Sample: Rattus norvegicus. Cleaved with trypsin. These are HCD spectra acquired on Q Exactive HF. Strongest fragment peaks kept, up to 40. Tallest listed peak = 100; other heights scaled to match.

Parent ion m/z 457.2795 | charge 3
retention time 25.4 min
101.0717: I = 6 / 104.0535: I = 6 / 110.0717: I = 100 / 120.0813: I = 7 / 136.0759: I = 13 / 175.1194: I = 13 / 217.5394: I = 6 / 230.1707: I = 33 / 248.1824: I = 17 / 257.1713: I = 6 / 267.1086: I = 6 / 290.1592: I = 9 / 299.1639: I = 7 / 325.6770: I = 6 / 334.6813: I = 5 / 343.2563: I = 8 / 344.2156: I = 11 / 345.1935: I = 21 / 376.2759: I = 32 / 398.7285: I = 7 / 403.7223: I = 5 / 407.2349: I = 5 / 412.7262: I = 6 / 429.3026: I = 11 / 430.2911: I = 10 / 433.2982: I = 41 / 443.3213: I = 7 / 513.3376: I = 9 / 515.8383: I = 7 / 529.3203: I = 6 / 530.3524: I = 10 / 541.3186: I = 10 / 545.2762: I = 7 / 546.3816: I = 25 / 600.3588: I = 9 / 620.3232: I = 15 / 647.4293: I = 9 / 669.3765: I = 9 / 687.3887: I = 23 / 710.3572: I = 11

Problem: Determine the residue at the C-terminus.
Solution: Lysine, written K.

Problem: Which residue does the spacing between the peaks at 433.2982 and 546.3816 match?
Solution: For a gap of 113.0834, the match is leucine or isoleucine (L/I), with residue mass 113.0841.

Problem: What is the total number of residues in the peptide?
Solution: It has 9 residues.

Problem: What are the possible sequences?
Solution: [TMT6plex]-LGEASHLGK[TMT6plex] (high, 99%)

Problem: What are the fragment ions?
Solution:
y1 376.2759
y2 433.2982
y3 546.3816
b1 343.2563
b3 529.3203
b4 600.3588
b5 687.3887
b6++ 412.7262
b5-H2O 669.3765
b6-H2O++ 403.7223
Imm-H 110.0717
whole tag 230.1707

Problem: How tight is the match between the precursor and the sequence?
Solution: The error is +2.6 ppm relative to the theoretical m/z of 457.2783.

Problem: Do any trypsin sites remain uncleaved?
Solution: Missed cleavages: none.

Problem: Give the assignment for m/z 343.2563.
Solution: At m/z 343.2563 the ion is b1, which denotes the first residue (L), charge 1+.